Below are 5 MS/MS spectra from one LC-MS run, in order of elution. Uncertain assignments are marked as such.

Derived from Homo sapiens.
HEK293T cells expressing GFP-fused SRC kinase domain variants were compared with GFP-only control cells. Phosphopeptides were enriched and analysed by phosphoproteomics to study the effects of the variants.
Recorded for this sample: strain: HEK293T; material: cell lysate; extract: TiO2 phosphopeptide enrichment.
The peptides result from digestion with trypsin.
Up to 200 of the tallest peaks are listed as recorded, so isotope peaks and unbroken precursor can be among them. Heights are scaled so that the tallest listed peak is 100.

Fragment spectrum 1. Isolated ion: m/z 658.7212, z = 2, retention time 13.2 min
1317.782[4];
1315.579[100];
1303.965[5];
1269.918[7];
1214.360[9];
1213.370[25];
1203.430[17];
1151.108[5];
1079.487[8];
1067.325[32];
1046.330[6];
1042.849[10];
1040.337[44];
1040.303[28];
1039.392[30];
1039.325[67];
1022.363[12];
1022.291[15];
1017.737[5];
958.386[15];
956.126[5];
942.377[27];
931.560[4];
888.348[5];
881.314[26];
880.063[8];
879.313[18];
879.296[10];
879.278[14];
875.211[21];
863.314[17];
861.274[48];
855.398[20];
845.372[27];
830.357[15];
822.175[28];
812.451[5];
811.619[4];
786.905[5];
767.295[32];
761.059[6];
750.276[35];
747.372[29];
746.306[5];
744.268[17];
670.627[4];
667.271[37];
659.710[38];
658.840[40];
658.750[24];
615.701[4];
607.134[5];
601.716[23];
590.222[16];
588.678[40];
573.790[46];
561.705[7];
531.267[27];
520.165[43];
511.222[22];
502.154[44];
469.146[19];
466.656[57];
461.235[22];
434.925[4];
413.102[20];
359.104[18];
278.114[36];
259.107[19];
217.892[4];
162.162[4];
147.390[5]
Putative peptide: NYC(cam)EC(cam)Y(ph)EAK
How sure: high, 90%
PTMs: carbamidomethylation on C3, carbamidomethylation on C5 and phosphorylation on Y6
Precursor mass error: +2.1 ppm
Taxon: Homo sapiens
Neutral mass: 1315.428 Da
Order taken from the database: N1-Y2, E4-C5, Y6-K9
Peak labels: 590.222 is y4 | 879.296 is y6 | 1039.325 is y7 | 520.165 is y7 2+ | 278.114 is b2 | 1022.291 is y7-NH3 | 1040.337 is y7 M+1

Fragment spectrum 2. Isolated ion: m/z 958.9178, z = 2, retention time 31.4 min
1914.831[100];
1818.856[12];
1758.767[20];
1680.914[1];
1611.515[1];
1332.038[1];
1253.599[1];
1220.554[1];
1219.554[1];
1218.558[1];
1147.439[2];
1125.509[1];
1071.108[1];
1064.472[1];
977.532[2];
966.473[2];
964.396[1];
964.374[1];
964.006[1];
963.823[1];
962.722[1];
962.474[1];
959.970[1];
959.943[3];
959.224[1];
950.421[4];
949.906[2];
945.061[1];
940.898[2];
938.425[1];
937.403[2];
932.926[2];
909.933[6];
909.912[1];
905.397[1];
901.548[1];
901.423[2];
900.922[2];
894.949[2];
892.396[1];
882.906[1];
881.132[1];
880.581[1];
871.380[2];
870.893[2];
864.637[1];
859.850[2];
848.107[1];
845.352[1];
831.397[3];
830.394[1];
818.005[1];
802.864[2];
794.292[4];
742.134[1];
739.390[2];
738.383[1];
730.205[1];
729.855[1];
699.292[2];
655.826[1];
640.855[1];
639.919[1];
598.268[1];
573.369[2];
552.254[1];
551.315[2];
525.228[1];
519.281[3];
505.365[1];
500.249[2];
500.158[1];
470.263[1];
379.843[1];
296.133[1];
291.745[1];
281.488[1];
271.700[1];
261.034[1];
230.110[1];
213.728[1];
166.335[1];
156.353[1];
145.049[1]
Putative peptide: GTPGPDSSGSLGS(ph)GEFTGVK
How sure: very low, 30%
Alternatives: GTPGPDSSGS(ph)LGSGEFTGVK, very low, 25%
Neutral mass: 1915.821 Da
Peak labels for the leading candidate: 551.315 is y5 | 1218.558 is y12 | 1758.767 is y18 | 525.228 is b6 | 699.292 is b8 | 870.893 is y18-H2O 2+ | 871.380 is y18-NH3 2+ | 938.425 is b11-H2O | 909.933 is precursor-H3PO4 2+ | 949.906 is precursor-H2O 2+ | 950.421 is precursor-NH3 2+ | 1219.554 is y12 M+1 | 1220.554 is y12 M+2

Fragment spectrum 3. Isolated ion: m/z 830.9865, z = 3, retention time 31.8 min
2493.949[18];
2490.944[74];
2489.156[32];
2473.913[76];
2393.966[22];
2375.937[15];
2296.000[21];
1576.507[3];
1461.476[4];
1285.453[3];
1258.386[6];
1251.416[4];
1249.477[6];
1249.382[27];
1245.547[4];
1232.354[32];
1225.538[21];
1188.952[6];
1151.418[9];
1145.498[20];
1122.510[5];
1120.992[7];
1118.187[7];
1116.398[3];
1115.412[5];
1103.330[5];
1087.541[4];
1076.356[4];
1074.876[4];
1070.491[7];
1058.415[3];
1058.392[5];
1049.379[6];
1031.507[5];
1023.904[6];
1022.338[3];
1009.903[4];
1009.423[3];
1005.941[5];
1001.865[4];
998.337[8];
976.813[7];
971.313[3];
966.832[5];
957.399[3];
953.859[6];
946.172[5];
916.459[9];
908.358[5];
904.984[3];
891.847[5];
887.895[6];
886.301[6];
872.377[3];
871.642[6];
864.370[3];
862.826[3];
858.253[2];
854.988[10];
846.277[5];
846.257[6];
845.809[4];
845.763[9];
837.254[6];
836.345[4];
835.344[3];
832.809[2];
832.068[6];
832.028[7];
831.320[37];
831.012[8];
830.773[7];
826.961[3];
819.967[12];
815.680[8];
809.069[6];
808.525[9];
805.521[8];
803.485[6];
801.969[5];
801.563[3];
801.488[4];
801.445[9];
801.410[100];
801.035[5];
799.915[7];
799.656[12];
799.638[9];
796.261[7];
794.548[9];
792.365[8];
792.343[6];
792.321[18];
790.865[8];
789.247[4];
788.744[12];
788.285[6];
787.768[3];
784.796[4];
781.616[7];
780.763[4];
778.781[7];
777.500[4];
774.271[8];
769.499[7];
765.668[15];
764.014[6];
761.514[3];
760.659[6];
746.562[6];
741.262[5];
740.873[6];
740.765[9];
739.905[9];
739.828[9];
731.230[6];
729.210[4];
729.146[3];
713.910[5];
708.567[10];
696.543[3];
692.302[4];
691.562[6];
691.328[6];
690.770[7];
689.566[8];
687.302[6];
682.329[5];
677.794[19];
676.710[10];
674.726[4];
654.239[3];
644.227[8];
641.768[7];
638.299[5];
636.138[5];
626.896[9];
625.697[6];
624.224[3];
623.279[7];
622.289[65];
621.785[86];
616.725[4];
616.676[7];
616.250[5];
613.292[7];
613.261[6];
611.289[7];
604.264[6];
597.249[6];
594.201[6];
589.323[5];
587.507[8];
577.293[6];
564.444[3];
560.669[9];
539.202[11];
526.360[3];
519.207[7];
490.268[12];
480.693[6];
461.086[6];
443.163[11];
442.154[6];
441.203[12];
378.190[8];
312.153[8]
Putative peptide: QHYLS(ph)S(ph)EDEPDDNPDVLDSR
How sure: very low, 35%
Alternatives: QHY(ph)LS(ph)SEDEPDDNPDVLDSR, very low, 30%; QHY(ph)LSS(ph)EDEPDDNPDVLDSR, very low, 20%
Taxon: Homo sapiens
Neutral mass: 2489.938 Da
Peak labels for the leading candidate: 490.268 is y4 | 589.323 is y5 | 801.410 is y7 | 1145.498 is y10 | 621.785 is y11 2+ | 891.847 is y15 2+ | 560.669 is b8 2+ | 1249.382 is b9 | 1461.476 is b11 | 731.230 is b11 2+ | 1576.507 is b12 | 788.744 is b12 2+ | 845.763 is b13 2+ | 1115.412 is b18 2+ | 1225.538 is y11-NH3 | 613.261 is y11-NH3 2+ | 677.794 is y12-NH3 2+ | 966.832 is y16-NH3 2+ | 611.289 is b5-H3PO4 | 858.253 is b6-H2O | 1022.338 is b8-H3PO4 | 1103.330 is b8-NH3 | 1151.418 is b9-H3PO4 | 1232.354 is b9-NH3 | 616.676 is b9-NH3 2+ | 837.254 is b13-NH3 2+ | 1049.379 is b17-NH3 2+ | 312.153 is internal-PDV | 442.154 is internal-PDDN | 622.289 is y11 2+ M+1 | 789.247 is b12 2+ M+1 | 846.257 is b13 2+ M+1

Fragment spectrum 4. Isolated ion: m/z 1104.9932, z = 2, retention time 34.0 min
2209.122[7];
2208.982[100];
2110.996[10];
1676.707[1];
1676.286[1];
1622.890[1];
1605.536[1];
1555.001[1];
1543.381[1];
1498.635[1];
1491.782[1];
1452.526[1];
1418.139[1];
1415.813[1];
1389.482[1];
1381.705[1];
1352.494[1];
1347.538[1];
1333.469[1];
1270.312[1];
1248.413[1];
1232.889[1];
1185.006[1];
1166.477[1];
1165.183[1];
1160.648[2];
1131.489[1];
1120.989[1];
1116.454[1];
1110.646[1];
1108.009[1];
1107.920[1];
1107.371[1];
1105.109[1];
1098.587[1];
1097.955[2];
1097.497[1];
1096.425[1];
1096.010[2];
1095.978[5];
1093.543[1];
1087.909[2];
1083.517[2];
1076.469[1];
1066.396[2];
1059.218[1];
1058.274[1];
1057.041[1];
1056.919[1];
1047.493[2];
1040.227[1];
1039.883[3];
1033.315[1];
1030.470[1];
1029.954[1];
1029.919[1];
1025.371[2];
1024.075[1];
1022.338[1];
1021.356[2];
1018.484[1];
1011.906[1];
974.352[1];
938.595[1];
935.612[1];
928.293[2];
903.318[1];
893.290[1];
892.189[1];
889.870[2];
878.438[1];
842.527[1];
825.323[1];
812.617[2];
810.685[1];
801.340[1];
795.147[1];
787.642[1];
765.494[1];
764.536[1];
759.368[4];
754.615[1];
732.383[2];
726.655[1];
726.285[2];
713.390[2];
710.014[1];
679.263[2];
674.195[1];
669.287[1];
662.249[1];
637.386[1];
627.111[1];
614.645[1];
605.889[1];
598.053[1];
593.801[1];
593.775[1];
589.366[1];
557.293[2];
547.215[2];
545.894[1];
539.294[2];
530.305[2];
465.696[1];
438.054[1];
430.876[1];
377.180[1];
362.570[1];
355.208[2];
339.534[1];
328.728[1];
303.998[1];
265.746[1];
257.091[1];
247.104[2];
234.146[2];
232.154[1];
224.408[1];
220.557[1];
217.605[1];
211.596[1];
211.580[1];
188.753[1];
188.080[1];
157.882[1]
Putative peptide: RTPS(ph)LSS(ph)LNSQDSSIEISK
How sure: very low, 15%
Alternatives: RTPS(ph)LS(ph)SLNSQDSSIEISK, very low, 10%; RTPSLS(ph)S(ph)LNSQDSSIEISK, very low, 10%
Neutral mass: 2207.972 Da
Peak labels for the leading candidate: 234.146 is y2 | 589.366 is y5 | 878.438 is y8 | 1093.543 is y10 | 355.208 is b3 | 1116.454 is b9 | 1018.484 is b9-H3PO4 | 1095.978 is precursor-H2O 2+ | 2208.982 is precursor

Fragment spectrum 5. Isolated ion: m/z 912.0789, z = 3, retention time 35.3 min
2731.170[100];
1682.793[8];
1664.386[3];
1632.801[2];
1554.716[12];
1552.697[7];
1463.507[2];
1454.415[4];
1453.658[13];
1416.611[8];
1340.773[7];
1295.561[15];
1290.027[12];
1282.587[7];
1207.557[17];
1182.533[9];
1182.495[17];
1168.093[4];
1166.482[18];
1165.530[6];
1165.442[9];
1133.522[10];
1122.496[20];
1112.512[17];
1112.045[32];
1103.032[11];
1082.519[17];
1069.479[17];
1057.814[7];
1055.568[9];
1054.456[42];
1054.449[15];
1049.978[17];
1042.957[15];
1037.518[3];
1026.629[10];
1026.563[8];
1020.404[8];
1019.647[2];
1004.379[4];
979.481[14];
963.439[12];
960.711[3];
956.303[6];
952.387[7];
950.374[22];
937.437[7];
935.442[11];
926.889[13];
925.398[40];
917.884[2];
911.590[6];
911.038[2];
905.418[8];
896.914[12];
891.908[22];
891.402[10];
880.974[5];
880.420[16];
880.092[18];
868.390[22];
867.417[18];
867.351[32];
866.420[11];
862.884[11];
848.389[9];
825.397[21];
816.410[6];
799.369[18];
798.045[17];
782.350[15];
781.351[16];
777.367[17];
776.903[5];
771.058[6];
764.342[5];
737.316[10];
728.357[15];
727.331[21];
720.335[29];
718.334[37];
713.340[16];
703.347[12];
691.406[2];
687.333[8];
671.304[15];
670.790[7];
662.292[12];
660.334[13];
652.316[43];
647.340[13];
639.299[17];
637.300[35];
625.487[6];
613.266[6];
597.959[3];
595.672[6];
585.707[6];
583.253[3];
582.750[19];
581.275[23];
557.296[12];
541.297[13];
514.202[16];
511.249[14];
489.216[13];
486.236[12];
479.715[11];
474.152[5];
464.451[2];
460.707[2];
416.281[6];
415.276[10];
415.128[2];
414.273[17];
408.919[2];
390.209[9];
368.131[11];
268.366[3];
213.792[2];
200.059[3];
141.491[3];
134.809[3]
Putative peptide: IC(cam)SIYTQSGENSLVQEGSEAS(ph)PIGK
How sure: very high, 99%
PTMs: carbamidomethylation on C2 and phosphorylation on S21
Precursor mass error: -2.0 ppm
Taxon: Homo sapiens
Neutral mass: 2733.215 Da
Order taken from the database: I1-Y5, T6-Q7, E10-L13, P22-K25
Peak labels: 414.273 is y4 | 581.275 is y5 | 652.316 is y6 | 781.351 is y7 | 868.390 is y8 | 925.398 is y9 | 1054.449 is y10 | 1182.495 is y11 | 862.884 is y16 2+ | 891.402 is y17 2+ | 637.300 is b5 | 866.420 is b7 | 1453.658 is b13 | 582.750 is y11-H2O 2+ | 720.335 is b6-H2O | 848.389 is b7-H2O | 935.442 is b8-H2O | 1122.496 is b10-NH3 | 415.276 is y4 M+1 | 416.281 is y4 M+2 | 583.253 is y11-H2O 2+ M+1 | 782.350 is y7 M+1